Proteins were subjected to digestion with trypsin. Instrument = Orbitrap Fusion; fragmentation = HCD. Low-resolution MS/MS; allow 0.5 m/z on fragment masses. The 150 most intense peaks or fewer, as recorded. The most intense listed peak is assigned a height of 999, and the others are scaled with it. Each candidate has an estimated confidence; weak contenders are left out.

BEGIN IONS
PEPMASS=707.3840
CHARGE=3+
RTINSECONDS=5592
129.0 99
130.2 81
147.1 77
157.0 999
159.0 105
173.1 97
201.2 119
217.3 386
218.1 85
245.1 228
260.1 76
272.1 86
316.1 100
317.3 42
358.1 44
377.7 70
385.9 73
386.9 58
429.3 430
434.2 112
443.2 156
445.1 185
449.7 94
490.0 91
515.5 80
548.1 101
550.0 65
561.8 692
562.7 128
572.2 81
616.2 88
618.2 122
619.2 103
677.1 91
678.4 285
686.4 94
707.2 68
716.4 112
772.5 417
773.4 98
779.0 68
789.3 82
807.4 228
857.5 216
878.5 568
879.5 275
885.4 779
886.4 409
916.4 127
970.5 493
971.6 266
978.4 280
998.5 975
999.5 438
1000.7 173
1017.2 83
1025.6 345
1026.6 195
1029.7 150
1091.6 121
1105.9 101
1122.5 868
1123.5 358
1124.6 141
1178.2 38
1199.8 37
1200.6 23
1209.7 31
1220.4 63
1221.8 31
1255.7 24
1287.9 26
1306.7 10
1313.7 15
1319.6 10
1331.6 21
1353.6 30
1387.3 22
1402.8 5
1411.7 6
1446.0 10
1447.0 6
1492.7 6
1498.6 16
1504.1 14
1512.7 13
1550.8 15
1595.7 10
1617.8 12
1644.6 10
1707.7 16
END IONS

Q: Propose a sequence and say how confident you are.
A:
1. SLGRTAEGLLPFAEAEAFLK | confident, 99%

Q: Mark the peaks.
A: 998.5 b10; 1122.5 y10; 885.4 b9; 561.8 y10^2+; 878.5 y8; 999.5 b10 isotope; 772.5 b8; 886.4 b9 isotope; 1123.5 y10 isotope; 1025.6 y9; 678.4 y6; 879.5 y8 isotope; 807.4 y7; 857.5 b17^2+ or a9; 1026.6 y9 isotope; 443.2 b9^2+; 618.2 y11^2+; 201.2 b2; 548.1 b11^2+; 129.0 y1-18; 773.4 b8 isotope; 173.1 a2; 1017.2 y19^2+; 147.1 y1; 260.1 y2; 358.1 b7^2+; 1313.7 b13

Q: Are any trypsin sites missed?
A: 1 missed, following R4.

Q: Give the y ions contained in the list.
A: y1, y2, y6, y7, y8, y9, y10, y11 and y19.

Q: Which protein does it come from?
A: MAP7 domain-containing protein 1 (Map7d1, A2AJI0), residues 814 to 833.